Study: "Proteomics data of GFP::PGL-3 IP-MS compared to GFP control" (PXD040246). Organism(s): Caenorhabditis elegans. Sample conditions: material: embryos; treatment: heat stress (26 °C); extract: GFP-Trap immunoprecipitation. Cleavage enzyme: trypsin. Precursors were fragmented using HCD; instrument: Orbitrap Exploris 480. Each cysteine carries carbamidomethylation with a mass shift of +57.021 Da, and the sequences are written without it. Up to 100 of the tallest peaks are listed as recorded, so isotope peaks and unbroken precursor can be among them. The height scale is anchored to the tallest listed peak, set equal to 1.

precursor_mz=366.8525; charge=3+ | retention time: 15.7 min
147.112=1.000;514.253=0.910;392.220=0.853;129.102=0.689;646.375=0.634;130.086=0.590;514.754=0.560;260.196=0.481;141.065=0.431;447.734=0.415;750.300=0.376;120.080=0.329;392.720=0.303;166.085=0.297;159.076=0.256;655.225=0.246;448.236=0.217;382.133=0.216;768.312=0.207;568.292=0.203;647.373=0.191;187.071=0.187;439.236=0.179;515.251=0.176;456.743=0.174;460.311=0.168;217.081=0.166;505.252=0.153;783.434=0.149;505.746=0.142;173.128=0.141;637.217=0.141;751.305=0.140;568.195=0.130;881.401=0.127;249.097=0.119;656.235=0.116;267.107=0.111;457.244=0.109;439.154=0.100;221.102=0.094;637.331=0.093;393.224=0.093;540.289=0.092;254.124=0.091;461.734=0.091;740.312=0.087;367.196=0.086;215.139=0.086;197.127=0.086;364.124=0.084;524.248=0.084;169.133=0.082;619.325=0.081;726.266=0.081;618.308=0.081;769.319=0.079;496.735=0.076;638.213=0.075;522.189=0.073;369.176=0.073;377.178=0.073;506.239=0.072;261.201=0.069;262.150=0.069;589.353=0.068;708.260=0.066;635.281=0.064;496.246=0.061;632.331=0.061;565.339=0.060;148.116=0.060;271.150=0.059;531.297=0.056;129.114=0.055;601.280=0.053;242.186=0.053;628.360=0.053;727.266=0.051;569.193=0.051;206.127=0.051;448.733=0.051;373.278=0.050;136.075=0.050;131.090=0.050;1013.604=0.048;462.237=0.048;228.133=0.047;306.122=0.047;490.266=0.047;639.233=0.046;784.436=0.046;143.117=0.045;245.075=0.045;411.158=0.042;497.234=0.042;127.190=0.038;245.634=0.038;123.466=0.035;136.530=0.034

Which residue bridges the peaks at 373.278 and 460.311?
The peaks are 87.033 apart, matching serine (S) with residue mass 87.032.

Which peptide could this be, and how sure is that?
- ADEHGESILK (firm)

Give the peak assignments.
147.11 y1, 260.20 y2, 373.28 y3, 460.31 y4, 589.35 y5, 646.38 y6, 783.43 y7, 392.22 y7 2+, 456.74 y8 2+, 514.25 y9 2+, 187.07 b2, 639.23 b6, 726.27 b7, 129.10 y1-H2O, 130.09 y1-NH3, 242.19 y2-H2O, 628.36 y6-H2O, 447.73 y8-H2O 2+, 505.25 y9-H2O 2+, 505.75 y9-NH3 2+, 708.26 b7-H2O, 159.08 a2, 217.08 internal ES, 245.08 internal DE, 249.10 internal EH-H2O, 267.11 internal EH, 364.12 internal DEH-H2O, 382.13 internal DEH, 411.16 internal HGES, 439.15 internal DEHG, 131.09 y1-NH3 13C, 148.12 y1 13C, 261.20 y2 13C, 392.72 y7 2+ 13C, 393.22 y7 2+ 13C2, 448.24 y8-H2O 2+ 13C, 448.73 y8-H2O 2+ 13C2, 457.24 y8 2+ 13C, 514.75 y9 2+ 13C, 515.25 y9 2+ 13C2, 647.37 y6 13C, 727.27 b7 13C, 784.44 y7 13C

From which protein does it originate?
COP9 signalosome complex subunit 4 (csn-4, Q9N359), residues 304 to 313.

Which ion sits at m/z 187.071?
For m/z 187.071, the assignment is b2: the first 2 residues (AD), charge 1+.